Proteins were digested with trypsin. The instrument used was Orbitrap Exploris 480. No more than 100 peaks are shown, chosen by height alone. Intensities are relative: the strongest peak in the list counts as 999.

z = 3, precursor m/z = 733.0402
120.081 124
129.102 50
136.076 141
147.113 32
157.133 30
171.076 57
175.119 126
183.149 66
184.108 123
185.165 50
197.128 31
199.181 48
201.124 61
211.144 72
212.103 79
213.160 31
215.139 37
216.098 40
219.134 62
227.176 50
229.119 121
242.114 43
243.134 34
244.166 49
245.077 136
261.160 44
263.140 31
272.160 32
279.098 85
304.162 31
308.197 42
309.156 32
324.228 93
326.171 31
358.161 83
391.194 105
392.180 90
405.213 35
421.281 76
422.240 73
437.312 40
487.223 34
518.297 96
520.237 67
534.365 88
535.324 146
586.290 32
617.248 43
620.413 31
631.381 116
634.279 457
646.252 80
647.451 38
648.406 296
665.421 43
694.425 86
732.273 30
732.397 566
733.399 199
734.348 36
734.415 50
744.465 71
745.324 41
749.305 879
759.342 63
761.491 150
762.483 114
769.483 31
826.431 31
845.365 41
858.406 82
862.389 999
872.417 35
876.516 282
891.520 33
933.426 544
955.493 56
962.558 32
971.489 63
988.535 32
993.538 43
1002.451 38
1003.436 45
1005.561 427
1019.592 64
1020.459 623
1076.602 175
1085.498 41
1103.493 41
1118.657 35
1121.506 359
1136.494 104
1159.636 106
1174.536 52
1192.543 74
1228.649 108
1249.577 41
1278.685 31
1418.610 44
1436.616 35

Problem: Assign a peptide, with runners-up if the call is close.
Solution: NPPILILDEATSALDNESER (very strong, 99%)

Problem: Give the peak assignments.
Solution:
| m/z | ion |
|---|---|
| 175.119 | y1 |
| 183.149 | internal PI-CO |
| 184.108 | a2 |
| 199.181 | internal IL-CO |
| 201.124 | internal LD-CO |
| 211.144 | internal PI |
| 212.103 | b2 |
| 227.176 | internal IL |
| 229.119 | internal LD |
| 245.077 | internal DE |
| 272.160 | internal SAL |
| 304.162 | y2 |
| 308.197 | internal PPI |
| 309.156 | b3 |
| 324.228 | internal PIL |
| 358.161 | internal LDE |
| 391.194 | y3 |
| 405.213 | b4-NH3 |
| 421.281 | internal PPIL |
| 422.240 | b4 |
| 437.312 | internal PILI |
| 518.297 | b5-NH3 |
| 520.237 | y4 |
| 534.365 | internal PPILI |
| 535.324 | b5 |
| 617.248 | y5-NH3 |
| 620.413 | a6 |
| 631.381 | b6-NH3 |
| 634.279 | y5 |
| 647.451 | internal PPILIL |
| 648.406 | b6 |
| 665.421 | internal PILILD |
| 744.465 | b7-NH3 |
| 749.305 | y6 |
| 761.491 | b7 |
| 845.365 | y7-NH3 |
| 862.389 | y7 |
| 876.516 | b8 |
| 933.426 | y8 |
| 988.535 | b9-NH3 |
| 1002.451 | y9-H2O |
| 1003.436 | y9-NH3 |
| 1005.561 | b9 |
| 1020.459 | y9 |
| 1076.602 | b10 |
| 1103.493 | y10-H2O |
| 1121.506 | y10 |
| 1159.636 | b11-H2O |
| 1174.536 | y11-H2O |
| 1192.543 | y11 |
| 1418.610 | y13-H2O |
| 1436.616 | y13 |